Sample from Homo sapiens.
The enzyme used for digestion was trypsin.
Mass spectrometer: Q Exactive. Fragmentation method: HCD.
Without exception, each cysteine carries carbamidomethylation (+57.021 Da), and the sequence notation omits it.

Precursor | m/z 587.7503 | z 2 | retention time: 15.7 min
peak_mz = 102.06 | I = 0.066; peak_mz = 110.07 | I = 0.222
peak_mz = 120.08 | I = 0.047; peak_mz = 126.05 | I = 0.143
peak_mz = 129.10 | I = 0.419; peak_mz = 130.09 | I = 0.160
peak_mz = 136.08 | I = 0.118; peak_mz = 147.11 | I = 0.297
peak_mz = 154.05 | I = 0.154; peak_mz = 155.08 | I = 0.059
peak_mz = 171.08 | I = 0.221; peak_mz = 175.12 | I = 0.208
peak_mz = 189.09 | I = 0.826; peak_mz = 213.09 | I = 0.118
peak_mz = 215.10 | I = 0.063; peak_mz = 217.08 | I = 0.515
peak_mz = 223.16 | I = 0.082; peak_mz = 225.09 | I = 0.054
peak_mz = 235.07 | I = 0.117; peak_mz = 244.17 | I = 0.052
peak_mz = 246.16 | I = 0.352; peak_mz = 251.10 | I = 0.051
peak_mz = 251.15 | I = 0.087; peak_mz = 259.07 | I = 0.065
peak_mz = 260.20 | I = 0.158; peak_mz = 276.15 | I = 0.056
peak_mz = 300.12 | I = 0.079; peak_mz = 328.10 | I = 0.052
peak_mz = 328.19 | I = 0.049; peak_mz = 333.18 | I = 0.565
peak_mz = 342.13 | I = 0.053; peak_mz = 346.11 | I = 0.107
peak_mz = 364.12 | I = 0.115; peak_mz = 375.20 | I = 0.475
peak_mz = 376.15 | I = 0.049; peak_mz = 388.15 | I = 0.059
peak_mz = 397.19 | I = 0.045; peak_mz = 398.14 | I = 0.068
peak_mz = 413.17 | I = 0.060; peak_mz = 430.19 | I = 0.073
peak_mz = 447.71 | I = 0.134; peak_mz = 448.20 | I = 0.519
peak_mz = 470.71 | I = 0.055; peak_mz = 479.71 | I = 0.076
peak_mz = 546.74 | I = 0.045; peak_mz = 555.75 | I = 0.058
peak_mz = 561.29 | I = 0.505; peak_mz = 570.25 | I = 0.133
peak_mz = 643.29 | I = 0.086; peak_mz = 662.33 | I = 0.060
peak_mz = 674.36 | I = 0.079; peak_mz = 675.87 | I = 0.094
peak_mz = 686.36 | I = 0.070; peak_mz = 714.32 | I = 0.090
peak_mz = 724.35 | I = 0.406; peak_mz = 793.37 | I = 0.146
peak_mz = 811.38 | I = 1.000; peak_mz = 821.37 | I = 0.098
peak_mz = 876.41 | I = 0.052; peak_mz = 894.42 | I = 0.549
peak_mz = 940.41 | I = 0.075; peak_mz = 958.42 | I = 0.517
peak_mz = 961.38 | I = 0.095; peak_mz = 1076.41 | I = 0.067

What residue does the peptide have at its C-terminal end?
Lysine, written K.

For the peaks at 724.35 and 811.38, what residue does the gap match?
The peaks are 87.03 apart, matching serine (S) with residue mass 87.03.

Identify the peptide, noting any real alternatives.
SEM[+15.9949]SYIDGEK [0.99]

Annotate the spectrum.
102.06 is imm. E, 129.10 is y1-H2O, 130.09 is y1-NH3, 136.08 is imm. Y, 147.11 is y1, 189.09 is a2, 217.08 is b2, 235.07 is int. M[+15.9949]S, 251.10 is int. SY, 276.15 is y2, 300.12 is b3-CH4SO, 333.18 is y3, 346.11 is b3-H2O, 364.12 is b3, 397.19 is y7-H2O(2+), 398.14 is int. M[+15.9949]SY, 430.19 is y4-H2O, 447.71 is y8-CH4SO(2+), 448.20 is y4, 470.71 is y8-H2O(2+), 479.71 is y8(2+), 555.75 is p-CH4SO(2+), 561.29 is y5, 724.35 is y6, 793.37 is y7-H2O, 811.38 is y7, 894.42 is y8-CH4SO, 940.41 is y8-H2O, 958.42 is y8

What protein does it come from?
Sorbin and SH3 domain-containing protein 1 (SORBS1, Q9BX66), residues 481 to 490.

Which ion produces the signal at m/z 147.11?
The peak at m/z 147.11 belongs to y1, i.e. the last residue (K), charge 1+.

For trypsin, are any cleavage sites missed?
None present.